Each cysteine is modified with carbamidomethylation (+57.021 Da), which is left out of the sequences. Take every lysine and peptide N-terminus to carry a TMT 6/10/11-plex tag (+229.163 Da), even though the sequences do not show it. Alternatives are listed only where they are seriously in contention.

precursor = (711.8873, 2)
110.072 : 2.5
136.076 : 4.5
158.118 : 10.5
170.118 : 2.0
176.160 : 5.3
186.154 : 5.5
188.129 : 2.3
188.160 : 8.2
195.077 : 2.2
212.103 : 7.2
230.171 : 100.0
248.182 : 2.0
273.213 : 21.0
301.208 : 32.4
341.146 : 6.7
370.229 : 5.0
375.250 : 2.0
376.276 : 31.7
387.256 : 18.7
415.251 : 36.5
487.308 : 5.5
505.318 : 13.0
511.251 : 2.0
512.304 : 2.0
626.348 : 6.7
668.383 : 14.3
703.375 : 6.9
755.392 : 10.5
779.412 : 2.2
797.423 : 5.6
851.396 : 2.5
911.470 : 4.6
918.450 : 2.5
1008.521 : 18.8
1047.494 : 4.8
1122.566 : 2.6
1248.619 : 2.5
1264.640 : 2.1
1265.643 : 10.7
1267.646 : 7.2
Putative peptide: ANPNEYEK (confident)
Modified residues: only the fixed ones
Monoisotopic mass: 1421.7556 Da
Precursor error: +3.1 ppm
Matched intensity: 83%
Backbone bonds with an ion: 7 of 7
Protein match: Myosin-binding protein C, slow-type (Mybpc1, A0A571BEN1)
Neutral mass: 1421.760 Da
Termini: one end was not made by the enzyme
Order not shown by the fragments: none
Identified fragments: 136.076 is imm Y, 212.103 is int(NP), 230.171 is tag ion, 273.213 is a1, 301.208 is b1, 341.146 is int(PNE), 376.276 is y1, 387.256 is a2, 415.251 is b2, 487.308 is y2-18, 505.318 is y2, 512.304 is b3, 626.348 is b4, 668.383 is y3, 703.375 is prec-17^2, 755.392 is b5, 779.412 is y4-18, 797.423 is y4, 911.470 is y5, 918.450 is b6, 1008.521 is y6, 1047.494 is b7, 1122.566 is y7

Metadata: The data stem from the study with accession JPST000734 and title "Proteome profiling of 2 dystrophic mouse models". Biological source: Mus musculus. Conditions of this sample: strain: C57BL/6 background; material: tibialis anterior muscle; health: mixed: healthy and Duchenne muscular dystrophy models; time: 80 weeks of age; multiplexed genotypes: wild type, mdx, mdx52 (3 mice each); fraction: IEF fraction 60. Proteins were subjected to digestion with trypsin. Which instrument and fragmentation? Q Exactive and HCD.